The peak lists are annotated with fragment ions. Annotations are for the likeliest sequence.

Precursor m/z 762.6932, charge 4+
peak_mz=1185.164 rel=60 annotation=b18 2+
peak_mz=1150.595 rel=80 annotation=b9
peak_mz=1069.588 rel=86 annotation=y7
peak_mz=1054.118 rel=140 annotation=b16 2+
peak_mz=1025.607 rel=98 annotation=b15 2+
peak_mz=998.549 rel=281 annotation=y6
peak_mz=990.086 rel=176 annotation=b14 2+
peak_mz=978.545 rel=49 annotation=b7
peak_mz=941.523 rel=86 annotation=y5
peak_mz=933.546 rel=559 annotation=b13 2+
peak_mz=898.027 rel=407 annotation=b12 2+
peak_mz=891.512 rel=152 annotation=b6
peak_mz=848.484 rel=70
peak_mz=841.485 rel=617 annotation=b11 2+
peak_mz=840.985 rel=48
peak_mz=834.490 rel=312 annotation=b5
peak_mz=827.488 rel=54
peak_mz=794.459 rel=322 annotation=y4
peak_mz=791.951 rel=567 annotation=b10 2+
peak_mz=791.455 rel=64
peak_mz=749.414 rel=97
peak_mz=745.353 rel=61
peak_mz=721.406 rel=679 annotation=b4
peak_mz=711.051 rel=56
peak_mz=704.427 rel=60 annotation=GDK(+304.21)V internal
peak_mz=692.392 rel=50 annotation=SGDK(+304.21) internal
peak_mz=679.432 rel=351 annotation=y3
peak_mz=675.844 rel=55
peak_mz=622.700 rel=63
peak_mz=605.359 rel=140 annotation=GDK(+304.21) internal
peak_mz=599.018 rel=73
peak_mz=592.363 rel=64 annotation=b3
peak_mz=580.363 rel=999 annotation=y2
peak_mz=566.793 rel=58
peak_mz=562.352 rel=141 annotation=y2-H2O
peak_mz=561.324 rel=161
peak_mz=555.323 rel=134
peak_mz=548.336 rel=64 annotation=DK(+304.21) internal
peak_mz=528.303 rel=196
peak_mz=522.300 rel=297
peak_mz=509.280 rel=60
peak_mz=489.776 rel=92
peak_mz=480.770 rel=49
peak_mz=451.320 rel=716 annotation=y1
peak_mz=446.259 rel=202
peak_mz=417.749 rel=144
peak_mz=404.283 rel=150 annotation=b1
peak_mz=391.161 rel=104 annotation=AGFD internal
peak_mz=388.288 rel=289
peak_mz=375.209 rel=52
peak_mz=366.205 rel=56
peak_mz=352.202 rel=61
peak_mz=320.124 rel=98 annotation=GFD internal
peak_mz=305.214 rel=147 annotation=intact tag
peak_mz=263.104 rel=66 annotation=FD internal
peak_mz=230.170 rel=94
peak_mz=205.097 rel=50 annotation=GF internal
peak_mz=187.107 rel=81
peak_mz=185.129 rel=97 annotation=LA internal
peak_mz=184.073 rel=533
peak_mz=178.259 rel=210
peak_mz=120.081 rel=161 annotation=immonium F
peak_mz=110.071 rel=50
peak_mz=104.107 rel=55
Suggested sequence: (+304.21)-VSTELGSGDK(+304.21)VLALAGFDVEK(+304.21), firm, 99%
Mods: a TMTpro tag on the N-terminus, a TMTpro tag on K10 and a TMTpro tag on K21
Calculated monoisotopic mass: 3046.7372 Da
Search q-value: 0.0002
Source protein: Protein LZIC (Lzic, Q8K3C3)
Protein positions: 167-187
Taxon: Mus musculus
Measured neutral mass: 3046.744 Da
Stretches of unproven order: S2-T3, G8-D9

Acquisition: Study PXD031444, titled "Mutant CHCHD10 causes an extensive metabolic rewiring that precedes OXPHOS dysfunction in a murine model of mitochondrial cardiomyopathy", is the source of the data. The analysed material came from Mus musculus. Recorded for this sample: material: heart. Proteolytic enzyme: trypsin. For these measurements the instrument was Orbitrap Fusion Lumos and fragmentation was done by HCD.